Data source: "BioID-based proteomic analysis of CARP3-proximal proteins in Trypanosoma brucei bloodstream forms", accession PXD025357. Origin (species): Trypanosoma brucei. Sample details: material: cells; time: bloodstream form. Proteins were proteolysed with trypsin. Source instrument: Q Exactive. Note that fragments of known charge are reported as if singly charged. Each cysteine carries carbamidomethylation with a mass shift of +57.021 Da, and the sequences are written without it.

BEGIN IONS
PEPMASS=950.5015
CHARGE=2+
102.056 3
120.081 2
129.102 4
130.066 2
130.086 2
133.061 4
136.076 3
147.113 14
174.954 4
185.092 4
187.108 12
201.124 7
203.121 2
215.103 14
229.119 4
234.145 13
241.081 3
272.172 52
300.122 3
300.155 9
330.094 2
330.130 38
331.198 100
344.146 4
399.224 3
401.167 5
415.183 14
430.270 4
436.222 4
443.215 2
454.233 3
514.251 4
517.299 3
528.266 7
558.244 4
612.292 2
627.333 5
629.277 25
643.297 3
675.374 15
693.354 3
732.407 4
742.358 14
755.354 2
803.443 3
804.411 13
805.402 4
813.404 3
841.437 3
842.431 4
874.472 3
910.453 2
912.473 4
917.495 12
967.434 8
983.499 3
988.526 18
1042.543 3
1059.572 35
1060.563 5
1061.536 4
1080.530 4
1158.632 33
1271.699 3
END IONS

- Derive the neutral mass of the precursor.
  1898.988 Da, obtained as 2 × (m/z − 1.00728).

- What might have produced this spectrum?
  DVDIDALVAAIEGTSVPSK 99%

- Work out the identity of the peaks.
  147.113 y(1), 234.145 y(2), 331.198 y(3), 430.270 y(4), 517.299 y(5), 675.374 y(7), 804.411 y(8), 917.495 y(9), 988.526 y(10), 1059.572 y(11), 1158.632 y(12), 1271.699 y(13), 215.103 b(2), 330.130 b(3), 443.215 b(4), 558.244 b(5), 629.277 b(6), 742.358 b(7), 841.437 b(8), 912.473 b(9), 983.499 b(10), 129.102 y(1)-H2O, 130.086 y(1)-NH3, 1042.543 y(11)-NH3, 187.108 a(2), 185.092 int PS, 201.124 int DI-CO, 229.119 int DI, 300.155 int IDA, 344.146 int DID, 399.224 int DALV, 415.183 int DIDA, 102.056 Imm-E